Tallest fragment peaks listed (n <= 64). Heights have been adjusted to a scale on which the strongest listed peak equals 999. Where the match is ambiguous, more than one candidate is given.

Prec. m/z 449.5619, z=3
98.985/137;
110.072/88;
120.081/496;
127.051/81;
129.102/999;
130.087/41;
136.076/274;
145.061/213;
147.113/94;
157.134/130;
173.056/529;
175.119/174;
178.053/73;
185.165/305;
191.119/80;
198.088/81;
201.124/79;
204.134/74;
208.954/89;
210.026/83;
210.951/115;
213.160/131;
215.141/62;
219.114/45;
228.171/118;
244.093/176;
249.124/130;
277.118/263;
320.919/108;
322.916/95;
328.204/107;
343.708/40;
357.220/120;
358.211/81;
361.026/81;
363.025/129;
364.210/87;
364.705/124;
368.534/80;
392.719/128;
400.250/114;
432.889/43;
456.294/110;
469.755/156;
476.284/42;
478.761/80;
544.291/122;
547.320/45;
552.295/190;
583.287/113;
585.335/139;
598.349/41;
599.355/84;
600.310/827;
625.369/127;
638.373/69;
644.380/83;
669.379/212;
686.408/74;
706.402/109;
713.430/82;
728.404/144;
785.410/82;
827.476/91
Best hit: DGAFEVKPANNGK - high
PTMs: none; Calculated mass: 1345.6626 Da; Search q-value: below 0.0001; Protein: UPF0339 protein PA0329 (PA0329, Q9I6G2); Protein's organism: Pseudomonas aeruginosa; Observed mass: 1345.664 Da; Order not shown by the fragments: D1-G2, P8-N11
Labelled peaks: 147.113: y1 | 204.134: y2 | 600.310: y6 | 728.404: y7 | 364.705: y7^2 | 827.476: y8 | 478.761: y9^2 | 552.295: y10^2 | 368.534: y10^3 | 173.056: b2 | 244.093: b3 | 129.102: y1-H2O | 130.087: y1-NH3 | 583.287: y6-NH3 | 469.755: y9-H2O^2 | 145.061: a2 | 120.081: Imm-F

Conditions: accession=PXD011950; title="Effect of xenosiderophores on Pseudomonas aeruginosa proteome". The sample derives from Pseudomonas aeruginosa PAO1. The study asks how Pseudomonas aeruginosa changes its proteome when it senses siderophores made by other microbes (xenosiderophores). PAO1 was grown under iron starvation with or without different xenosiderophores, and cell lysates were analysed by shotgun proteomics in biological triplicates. Cells lysed by sonication; protein precipitated with ammonium acetate in methanol, reduced, alkylated and digested with trypsin; nanoLC-MS/MS on an EASY-nLC 1000 with a Q Exactive Plus, label-free shotgun proteomics. Recorded for this sample: strain: PAO1; material: cell lysate; medium: iron-starvation medium. The protease used was trypsin.